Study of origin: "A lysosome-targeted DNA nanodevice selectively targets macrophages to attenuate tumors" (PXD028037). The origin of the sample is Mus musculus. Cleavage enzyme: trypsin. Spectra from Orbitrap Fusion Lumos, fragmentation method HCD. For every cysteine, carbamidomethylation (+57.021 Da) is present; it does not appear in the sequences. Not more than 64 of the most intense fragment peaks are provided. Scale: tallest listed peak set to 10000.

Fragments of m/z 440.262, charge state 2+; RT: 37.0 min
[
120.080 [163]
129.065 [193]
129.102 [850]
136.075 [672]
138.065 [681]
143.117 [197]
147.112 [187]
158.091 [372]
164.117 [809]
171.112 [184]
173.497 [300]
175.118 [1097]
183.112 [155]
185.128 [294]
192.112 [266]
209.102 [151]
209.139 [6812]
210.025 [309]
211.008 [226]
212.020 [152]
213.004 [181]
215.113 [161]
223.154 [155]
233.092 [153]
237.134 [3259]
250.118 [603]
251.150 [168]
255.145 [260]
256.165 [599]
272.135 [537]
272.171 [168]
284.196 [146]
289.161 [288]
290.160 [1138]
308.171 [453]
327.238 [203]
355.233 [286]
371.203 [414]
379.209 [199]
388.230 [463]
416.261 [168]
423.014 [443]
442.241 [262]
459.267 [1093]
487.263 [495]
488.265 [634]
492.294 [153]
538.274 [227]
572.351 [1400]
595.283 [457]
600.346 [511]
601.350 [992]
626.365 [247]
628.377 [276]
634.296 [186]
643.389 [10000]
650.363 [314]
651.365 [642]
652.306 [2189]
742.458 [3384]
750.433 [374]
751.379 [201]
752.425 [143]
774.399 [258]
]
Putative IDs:
* HVALAVGGR, probability 0.99
Modifications: none
Formula: C38H66N14O10
Monoisotopic mass: 878.5086 Da
Bonds covered: 7 of 8
From protein: NudC domain-containing protein 2 (Nudcd2, Q9CQ48)
Protein positions: 51-59
Species: Mus musculus
Precursor neutral mass: 878.509 Da
Residues the ladder does not order: none
Annotated peaks:
[
120.080 [163] = unassigned
129.065 [193] = unassigned
129.102 [850] = unassigned
136.075 [672] = unassigned
138.065 [681] = unassigned
143.117 [197] = VA-CO internal
147.112 [187] = unassigned
158.091 [372] = y1-NH3
164.117 [809] = unassigned
171.112 [184] = VA internal
173.497 [300] = unassigned
175.118 [1097] = y1
183.112 [155] = unassigned
185.128 [294] = AL internal
192.112 [266] = unassigned
209.102 [151] = unassigned
209.139 [6812] = a2
210.025 [309] = unassigned
211.008 [226] = unassigned
212.020 [152] = unassigned
213.004 [181] = unassigned
215.113 [161] = y2-NH3
223.154 [155] = unassigned
233.092 [153] = unassigned
237.134 [3259] = b2
250.118 [603] = unassigned
251.150 [168] = unassigned
255.145 [260] = unassigned
256.165 [599] = ALA internal
272.135 [537] = y3-NH3
272.171 [168] = unassigned
284.196 [146] = VAL internal
289.161 [288] = y3
290.160 [1138] = b3-H2O
308.171 [453] = b3
327.238 [203] = unassigned
355.233 [286] = VALA internal
371.203 [414] = y4-NH3
379.209 [199] = unassigned
388.230 [463] = y4
416.261 [168] = unassigned
423.014 [443] = unassigned
442.241 [262] = y5-NH3
459.267 [1093] = y5
487.263 [495] = unassigned
488.265 [634] = unassigned
492.294 [153] = b5
538.274 [227] = unassigned
572.351 [1400] = y6
595.283 [457] = unassigned
600.346 [511] = unassigned
601.350 [992] = unassigned
626.365 [247] = y7-NH3
628.377 [276] = unassigned
634.296 [186] = unassigned
643.389 [10000] = y7
650.363 [314] = unassigned
651.365 [642] = unassigned
652.306 [2189] = unassigned
742.458 [3384] = y8
750.433 [374] = unassigned
751.379 [201] = unassigned
752.425 [143] = unassigned
774.399 [258] = unassigned
]